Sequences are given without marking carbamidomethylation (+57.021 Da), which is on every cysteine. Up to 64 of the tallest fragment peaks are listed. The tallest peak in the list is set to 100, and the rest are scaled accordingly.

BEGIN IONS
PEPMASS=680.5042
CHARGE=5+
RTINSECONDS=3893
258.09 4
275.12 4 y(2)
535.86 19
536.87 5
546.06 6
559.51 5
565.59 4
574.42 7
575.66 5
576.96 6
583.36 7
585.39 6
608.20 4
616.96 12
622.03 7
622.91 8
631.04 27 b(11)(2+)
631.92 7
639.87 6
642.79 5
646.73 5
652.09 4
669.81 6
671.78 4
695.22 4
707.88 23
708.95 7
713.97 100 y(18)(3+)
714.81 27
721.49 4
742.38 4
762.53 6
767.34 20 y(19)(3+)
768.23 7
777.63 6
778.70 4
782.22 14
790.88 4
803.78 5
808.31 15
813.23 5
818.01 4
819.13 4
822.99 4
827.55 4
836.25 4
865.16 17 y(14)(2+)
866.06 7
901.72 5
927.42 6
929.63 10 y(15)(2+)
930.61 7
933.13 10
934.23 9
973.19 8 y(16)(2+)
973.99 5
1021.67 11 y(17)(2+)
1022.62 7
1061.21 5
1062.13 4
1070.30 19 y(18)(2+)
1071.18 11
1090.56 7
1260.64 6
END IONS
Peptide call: LGYTTGHIWACPPSEGDDYIFHCHPPDQK - 99%
PTMs: only the fixed ones
Bond coverage: 7 of 28
Source protein: Histone acetyltransferase p300 (EP300, Q09472)
Position in protein: 1428-1456
Organism: Homo sapiens
Stretches of unproven order: L1-A10, G16-D27, Q28-K29

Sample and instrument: Enzyme: trypsin. Data were collected with CID fragmentation on LTQ Orbitrap Elite. Fragments were measured at unit resolution, so match them within 0.5 m/z.